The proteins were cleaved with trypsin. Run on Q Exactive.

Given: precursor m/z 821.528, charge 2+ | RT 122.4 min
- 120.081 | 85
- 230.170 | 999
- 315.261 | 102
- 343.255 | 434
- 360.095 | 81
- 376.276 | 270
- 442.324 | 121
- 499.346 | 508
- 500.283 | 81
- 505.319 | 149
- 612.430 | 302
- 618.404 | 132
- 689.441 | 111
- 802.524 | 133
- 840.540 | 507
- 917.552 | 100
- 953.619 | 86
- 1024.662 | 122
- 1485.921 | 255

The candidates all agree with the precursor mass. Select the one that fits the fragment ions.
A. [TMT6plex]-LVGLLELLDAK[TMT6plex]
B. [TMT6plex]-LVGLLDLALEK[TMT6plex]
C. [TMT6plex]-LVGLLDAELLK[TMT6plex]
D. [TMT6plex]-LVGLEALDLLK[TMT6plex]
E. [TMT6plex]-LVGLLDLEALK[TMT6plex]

[TMT6plex]-LVGLLDLALEK[TMT6plex], choice B.

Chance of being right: 0.99
Annotated peaks:
230.17 → whole tag
315.26 → a1
343.26 → b1
376.28 → y1
442.32 → b2
499.35 → b3
505.32 → y2
612.43 → b4
618.40 → y3
689.44 → y4
802.52 → y5
840.54 → b6
917.55 → y6
953.62 → b7
1024.66 → b8